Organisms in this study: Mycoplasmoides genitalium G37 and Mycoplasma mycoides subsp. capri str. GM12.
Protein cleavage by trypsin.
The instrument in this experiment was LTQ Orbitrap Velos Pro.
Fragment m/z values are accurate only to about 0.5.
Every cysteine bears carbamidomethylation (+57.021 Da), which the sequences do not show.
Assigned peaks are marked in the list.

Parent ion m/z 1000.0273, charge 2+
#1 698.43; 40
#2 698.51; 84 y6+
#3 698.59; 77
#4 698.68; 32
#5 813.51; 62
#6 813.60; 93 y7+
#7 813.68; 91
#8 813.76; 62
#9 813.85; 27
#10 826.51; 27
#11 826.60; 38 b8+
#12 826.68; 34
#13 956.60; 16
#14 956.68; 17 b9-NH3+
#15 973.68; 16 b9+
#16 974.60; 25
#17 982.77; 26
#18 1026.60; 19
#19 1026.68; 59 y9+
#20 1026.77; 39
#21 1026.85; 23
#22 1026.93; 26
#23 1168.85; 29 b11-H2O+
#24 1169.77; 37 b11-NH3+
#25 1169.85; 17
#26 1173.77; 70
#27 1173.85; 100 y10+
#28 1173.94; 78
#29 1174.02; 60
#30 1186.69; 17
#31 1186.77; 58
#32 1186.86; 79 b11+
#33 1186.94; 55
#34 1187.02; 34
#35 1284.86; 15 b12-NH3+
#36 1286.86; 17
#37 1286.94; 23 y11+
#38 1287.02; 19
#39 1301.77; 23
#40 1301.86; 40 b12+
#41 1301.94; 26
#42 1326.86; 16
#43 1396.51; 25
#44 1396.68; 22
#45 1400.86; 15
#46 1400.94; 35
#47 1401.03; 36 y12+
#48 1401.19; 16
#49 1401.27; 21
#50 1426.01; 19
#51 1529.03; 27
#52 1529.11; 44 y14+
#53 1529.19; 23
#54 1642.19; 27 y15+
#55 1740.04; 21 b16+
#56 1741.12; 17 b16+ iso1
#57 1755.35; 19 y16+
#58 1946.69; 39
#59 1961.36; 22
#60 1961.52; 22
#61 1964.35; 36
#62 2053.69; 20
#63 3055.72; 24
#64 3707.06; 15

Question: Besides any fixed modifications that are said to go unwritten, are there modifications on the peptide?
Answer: No, nothing to report.

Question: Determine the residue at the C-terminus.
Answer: That is lysine (K).

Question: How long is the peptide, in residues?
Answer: Its length is 18 residues.

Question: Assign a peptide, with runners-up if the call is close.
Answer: DEIIGANIFNVDPNLNLK (0.99)

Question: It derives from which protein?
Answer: tRNA binding domain protein (TS59_0753, A0AAE2JTF2, Mycoplasma mycoides), residues 42 to 59.

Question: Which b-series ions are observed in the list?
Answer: b8, b9, b11, b12 and b16.